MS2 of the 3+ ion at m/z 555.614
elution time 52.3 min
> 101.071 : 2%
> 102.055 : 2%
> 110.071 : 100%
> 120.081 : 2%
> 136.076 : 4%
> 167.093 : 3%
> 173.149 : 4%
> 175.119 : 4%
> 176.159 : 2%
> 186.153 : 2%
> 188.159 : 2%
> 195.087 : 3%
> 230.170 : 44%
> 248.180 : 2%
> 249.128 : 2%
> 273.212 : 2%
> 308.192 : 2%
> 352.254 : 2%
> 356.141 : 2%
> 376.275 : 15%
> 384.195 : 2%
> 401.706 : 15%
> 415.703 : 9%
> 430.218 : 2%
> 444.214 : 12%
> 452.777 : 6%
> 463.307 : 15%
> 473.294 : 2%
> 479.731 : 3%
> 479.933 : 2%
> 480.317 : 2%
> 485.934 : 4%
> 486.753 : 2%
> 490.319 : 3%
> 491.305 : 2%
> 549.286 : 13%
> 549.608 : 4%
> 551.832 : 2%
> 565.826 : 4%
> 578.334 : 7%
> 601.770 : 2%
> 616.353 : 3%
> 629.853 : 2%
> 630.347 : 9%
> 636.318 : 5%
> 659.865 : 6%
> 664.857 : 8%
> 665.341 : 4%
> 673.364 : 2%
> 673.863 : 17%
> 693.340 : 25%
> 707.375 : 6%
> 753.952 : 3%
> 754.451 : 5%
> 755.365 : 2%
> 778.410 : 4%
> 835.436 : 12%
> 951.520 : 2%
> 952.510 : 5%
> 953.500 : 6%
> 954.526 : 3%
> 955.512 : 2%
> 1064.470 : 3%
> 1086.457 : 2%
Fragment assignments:
mz,ion
376.275,y(1)
463.307,y(2)
578.334,y(3)
707.375,y(4)
778.410,y(5)
835.436,y(6)
486.753,y(7)^2+
549.286,b(3)
636.318,b(4)
693.340,b(5)
415.703,b(6)^2+
444.214,b(7)^2+
479.731,b(8)^2+
601.770,b(10)^2+
665.341,a(5)
549.608,parent-H2O^3+
167.093,int. GH-CO
195.087,int. GH
102.055,E immonium
110.071,H immonium
120.081,F immonium
230.170,whole tag
Interpretation: [TMT6plex]-FGDSGHGAEDSK[TMT6plex]
Posterior probability: 0.99
Modifications: a TMT 6/10/11-plex tag on the N-terminus and a TMT 6/10/11-plex tag on K12; Calculated mass: 1663.8208 Da; Bonds covered: 9 of 11; Precursor neutral mass: 1663.820 Da; Order not fixed by the main ion series: F1-D3

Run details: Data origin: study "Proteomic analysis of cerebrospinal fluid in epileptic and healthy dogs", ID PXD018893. Sample: Canis lupus familiaris. CSF proteins (35 µg) reduced, alkylated, acetone-precipitated, trypsin-digested, TMT sixplex labelled with pooled internal standard; nanoLC on 50 cm PepMap C18, 120 min gradient, Q Exactive Plus positive mode DDA Top8 with HCD. Recorded for this sample: material: cerebrospinal fluid. Protease: trypsin. Source instrument: Q Exactive Plus.